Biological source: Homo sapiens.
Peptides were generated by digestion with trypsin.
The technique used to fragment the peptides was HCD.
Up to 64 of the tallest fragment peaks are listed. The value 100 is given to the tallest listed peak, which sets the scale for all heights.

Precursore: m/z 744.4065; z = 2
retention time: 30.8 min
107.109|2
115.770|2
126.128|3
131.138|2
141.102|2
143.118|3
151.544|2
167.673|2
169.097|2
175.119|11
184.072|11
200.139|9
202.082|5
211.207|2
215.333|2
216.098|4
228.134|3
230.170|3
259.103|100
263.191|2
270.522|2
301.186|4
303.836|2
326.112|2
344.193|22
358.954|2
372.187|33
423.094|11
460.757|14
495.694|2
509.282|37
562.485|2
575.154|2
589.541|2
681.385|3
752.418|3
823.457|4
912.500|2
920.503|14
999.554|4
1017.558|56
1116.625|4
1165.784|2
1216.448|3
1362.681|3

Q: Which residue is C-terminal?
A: R (arginine).

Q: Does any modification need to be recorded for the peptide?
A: Yes, carbamylation on the N-terminus.

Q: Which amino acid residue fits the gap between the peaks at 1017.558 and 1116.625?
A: Taking the difference yields 99.067, in agreement with valine (V), residue mass 99.068.

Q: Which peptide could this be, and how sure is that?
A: [Carbamyl]-TGGIVPPAAQQLHR (confidence 99%)

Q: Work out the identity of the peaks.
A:
int PA-28 141.102
int PA 169.097
y1 175.119
b2-18 184.072
b2 202.082
int GGI 228.134
b3 259.103
a4 344.193
b4 372.187
y8(2+) 460.757
y9(2+) 509.282
y5 681.385
y6 752.418
y7 823.457
y8 920.503
y9 1017.558
y10 1116.625

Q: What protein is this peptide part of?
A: tRNA N6-adenosine threonylcarbamoyltransferase, mitochondrial (OSGEPL1, Q9H4B0), residues 75 to 88.

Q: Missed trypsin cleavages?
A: Zero missed sites.

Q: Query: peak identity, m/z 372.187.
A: m/z 372.187 is assigned as b4, that is, the first 4 residues (TGGI), charge 1+.